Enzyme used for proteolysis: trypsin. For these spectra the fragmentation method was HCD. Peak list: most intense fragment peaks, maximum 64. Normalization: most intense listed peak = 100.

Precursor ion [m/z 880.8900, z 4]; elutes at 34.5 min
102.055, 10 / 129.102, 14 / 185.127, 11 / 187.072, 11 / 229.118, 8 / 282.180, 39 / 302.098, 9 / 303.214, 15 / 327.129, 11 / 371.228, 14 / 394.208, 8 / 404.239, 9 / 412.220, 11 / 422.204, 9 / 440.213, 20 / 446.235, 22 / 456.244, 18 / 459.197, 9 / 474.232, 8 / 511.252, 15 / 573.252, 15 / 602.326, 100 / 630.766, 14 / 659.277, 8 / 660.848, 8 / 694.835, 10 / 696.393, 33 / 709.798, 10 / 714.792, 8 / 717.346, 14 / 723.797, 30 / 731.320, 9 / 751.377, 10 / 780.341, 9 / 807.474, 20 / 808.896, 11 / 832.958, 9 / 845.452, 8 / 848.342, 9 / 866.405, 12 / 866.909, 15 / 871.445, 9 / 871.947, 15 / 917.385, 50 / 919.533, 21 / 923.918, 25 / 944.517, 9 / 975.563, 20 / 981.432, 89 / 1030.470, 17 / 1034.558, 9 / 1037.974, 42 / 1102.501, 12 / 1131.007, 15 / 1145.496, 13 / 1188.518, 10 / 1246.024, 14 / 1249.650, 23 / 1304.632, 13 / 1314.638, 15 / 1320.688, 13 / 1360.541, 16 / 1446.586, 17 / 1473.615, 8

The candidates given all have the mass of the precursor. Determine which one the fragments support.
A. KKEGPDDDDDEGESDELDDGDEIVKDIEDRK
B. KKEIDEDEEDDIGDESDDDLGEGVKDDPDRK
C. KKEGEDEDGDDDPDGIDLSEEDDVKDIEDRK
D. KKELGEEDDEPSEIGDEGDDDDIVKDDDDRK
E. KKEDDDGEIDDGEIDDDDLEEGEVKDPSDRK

Candidate E: KKEDDDGEIDDGEIDDDDLEEGEVKDPSDRK.

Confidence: 99%
Interpreted peaks:
mz,ion
102.055,immonium E
129.102,b2^2
187.072,internal-GE
229.118,internal-ID
302.098,internal-DGE
303.214,y2
459.197,b8^2
573.252,b10^2
602.326,y5
630.766,b11^2
659.277,b12^2
694.835,y12^2
714.792,b13-H2O^2
717.346,y6
723.797,b13^2
731.320,b6
751.377,y13^2
780.341,b14^2
808.896,y14^2
845.452,y7
866.405,y15^2
866.909,y15^2 13C
917.385,b8
923.918,y16^2
944.517,y8
981.432,y17^2
1030.470,b9
1037.974,y18^2
1102.501,y19^2
1131.007,y20^2
1145.496,b10
1188.518,y21^2
1246.024,y22^2
1446.586,b13